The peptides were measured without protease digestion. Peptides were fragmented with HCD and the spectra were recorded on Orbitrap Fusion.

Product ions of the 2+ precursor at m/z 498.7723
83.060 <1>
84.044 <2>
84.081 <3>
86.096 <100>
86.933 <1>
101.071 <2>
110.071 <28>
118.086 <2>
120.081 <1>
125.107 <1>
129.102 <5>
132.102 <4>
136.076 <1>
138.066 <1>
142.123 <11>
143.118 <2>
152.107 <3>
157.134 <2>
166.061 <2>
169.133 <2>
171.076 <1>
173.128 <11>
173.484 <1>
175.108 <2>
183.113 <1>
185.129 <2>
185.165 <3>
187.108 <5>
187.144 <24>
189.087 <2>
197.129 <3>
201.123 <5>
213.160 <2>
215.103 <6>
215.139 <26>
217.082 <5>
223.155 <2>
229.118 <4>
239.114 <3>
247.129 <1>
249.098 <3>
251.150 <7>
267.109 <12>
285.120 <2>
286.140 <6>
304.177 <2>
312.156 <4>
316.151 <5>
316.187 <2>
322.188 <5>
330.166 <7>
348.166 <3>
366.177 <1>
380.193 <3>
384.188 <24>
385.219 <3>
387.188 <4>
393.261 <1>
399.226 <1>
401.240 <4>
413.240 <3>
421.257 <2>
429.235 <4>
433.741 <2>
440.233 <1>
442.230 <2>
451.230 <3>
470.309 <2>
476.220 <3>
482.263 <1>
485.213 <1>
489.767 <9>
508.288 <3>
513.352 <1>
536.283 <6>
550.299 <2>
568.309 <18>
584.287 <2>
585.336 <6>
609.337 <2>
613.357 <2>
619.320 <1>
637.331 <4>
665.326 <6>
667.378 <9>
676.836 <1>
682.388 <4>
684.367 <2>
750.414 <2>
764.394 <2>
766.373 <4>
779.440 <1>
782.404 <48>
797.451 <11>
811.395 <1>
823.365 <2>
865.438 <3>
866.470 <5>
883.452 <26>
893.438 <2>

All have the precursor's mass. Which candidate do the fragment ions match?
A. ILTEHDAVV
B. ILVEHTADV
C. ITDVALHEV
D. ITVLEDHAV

It is C, ITDVALHEV.

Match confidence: 99%
Explained peaks: 84.044 -> Imm-E-18 | 86.096 -> Imm-L/I | 110.071 -> Imm-H | 118.086 -> y1 | 157.134 -> internal AL-28 | 185.129 -> internal AL | 187.108 -> internal DV-28 | 187.144 -> a2 | 189.087 -> internal TD-28 | 197.129 -> b2-18 | 215.103 -> internal DV | 215.139 -> b2 | 217.082 -> internal TD | 223.155 -> internal LH-28 | 229.118 -> y2-18 | 239.114 -> internal HE-28 | 247.129 -> y2 | 249.098 -> internal HE-18 | 251.150 -> internal LH | 267.109 -> internal HE | 286.140 -> internal DVA | 312.156 -> b3-18 | 316.151 -> internal TDV | 322.188 -> internal ALH | 330.166 -> b3 | 366.177 -> y3-18 | 380.193 -> internal LHE | 384.188 -> y3 | 387.188 -> internal TDVA | 399.226 -> internal DVAL | 401.240 -> a4 | 421.257 -> internal VALH | 429.235 -> b4 | 440.233 -> b8^2 | 442.230 -> y8^2 | 451.230 -> internal ALHE | 482.263 -> b5-18 | 489.767 -> p-18^2 | 550.299 -> y5-18 | 568.309 -> y5 | 613.357 -> b6 | 667.378 -> y6 | 750.414 -> b7 | 764.394 -> y7-18 | 782.404 -> y7 | 865.438 -> y8-18 | 883.452 -> y8
Probably co-isolated: TVIRDPPSI (2+, m/z 499.29): 132.102 -> y1 | 201.123 -> b2 | 316.187 -> y3 | 413.240 -> y4 | 470.309 -> b4 | 585.336 -> b5 | 682.388 -> b6 | 684.367 -> y6 | 779.440 -> b7 | 797.451 -> y7 | 866.470 -> b8